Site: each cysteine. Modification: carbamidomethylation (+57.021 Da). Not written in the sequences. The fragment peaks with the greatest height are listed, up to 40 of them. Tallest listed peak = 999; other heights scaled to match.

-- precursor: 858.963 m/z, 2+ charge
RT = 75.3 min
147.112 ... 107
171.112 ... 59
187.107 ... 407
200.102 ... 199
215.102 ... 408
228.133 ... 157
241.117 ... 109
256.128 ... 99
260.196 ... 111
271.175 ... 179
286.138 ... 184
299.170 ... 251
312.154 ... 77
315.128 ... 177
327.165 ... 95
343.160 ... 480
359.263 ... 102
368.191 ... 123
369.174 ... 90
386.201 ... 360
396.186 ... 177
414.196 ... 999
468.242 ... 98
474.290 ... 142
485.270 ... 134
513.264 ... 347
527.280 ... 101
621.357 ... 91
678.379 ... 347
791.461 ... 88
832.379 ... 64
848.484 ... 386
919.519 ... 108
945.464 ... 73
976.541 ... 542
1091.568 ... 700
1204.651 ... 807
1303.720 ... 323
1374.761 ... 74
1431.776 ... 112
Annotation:
b5: 414.196
y12: 1204.651
y11: 1091.568
y10: 976.541
b4: 343.160
b2: 215.102
a2: 187.107
y8: 848.484
a5: 386.201
b6: 513.264
y6: 678.379
y13: 1303.720
internal VAGA: 299.170
internal AGA: 200.102
b3: 286.138
b5-H2O: 396.186
internal VAG: 228.133
y4: 474.290
a6: 485.270
y15: 1431.776
y2: 260.196
y9: 919.519
y1: 147.112
y3: 359.263
y5: 621.357
y7: 791.461
y14: 1374.761
internal VA: 171.112
Peptide call: DVAGAVIDGAGLGFDVLK (prob. 99%)
PTMs: none; Molecular formula: C77H125N19O25; Calculated monoisotopic mass: 1715.9094 Da; Matched intensity: 86%; Cleavages seen: 16 of 17; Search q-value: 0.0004; Observed mass: 1715.911 Da; Residues whose order the peaks leave open: D1-V2

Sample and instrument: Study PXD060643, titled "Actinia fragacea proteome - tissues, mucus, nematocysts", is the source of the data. Sample species: Actinia fragacea. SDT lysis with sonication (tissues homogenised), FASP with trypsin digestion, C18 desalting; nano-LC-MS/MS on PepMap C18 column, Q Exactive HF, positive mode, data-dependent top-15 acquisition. The sample: extract: SDT buffer protein extract, trypsin digest. The digestion used trypsin. What were the spectra measured on? Q Exactive HF.